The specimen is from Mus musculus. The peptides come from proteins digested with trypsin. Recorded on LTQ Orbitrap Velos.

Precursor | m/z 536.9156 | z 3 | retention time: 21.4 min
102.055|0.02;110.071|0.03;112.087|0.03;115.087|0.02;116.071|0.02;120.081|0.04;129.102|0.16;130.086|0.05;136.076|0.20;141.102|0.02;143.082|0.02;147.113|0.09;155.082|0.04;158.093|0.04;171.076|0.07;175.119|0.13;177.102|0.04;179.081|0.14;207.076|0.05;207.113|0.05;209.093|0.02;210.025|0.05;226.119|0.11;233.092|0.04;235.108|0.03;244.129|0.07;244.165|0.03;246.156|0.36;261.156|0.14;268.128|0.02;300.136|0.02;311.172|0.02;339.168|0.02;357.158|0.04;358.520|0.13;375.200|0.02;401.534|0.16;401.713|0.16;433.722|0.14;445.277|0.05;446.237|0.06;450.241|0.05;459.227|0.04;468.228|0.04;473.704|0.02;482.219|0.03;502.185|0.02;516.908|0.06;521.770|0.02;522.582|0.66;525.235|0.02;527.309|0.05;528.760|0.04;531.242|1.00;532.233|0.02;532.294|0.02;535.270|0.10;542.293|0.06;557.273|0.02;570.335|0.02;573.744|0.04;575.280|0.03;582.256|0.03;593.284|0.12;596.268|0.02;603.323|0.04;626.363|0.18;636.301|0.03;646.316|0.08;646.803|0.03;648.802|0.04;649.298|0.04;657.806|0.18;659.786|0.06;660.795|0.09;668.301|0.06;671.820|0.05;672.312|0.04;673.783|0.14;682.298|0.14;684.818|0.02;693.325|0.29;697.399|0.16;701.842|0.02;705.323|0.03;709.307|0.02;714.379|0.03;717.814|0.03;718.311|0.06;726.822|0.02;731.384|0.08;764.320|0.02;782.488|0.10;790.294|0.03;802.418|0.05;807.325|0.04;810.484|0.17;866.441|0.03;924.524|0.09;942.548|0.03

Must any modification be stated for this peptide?
Yes, namely carbamylation on the N-terminus.

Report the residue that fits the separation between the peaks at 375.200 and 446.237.
The residue matching the gap of 71.037 is alanine (A), residue mass 71.037.

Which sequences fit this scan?
(carb)-YAEERDRAEAEAR - highly likely, 90%

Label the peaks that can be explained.
* 175.12 = y1
* 246.16 = y2
* 375.20 = y3
* 446.24 = y4
* 575.28 = y5
* 646.32 = y6
* 802.42 = y7
* 401.71 = y7^2
* 459.23 = y8^2
* 401.53 = y10^3
* 701.84 = y12^2
* 468.23 = y12^3
* 207.08 = b1
* 807.33 = b6
* 482.22 = b7^2
* 582.26 = b9^2
* 682.30 = b11^2
* 717.81 = b12^2
* 158.09 = y1-17
* 557.27 = y5-18
* 528.76 = y9-17^2
* 593.28 = y10-17^2
* 657.81 = y11-17^2
* 693.33 = y12-17^2
* 790.29 = b6-17
* 473.70 = b7-17^2
* 573.74 = b9-17^2
* 673.78 = b11-17^2
* 709.31 = b12-17^2
* 179.08 = a1
* 531.24 = prec-17^3
* 102.06 = imm. E
* 112.09 = imm. R-17
* 136.08 = imm. Y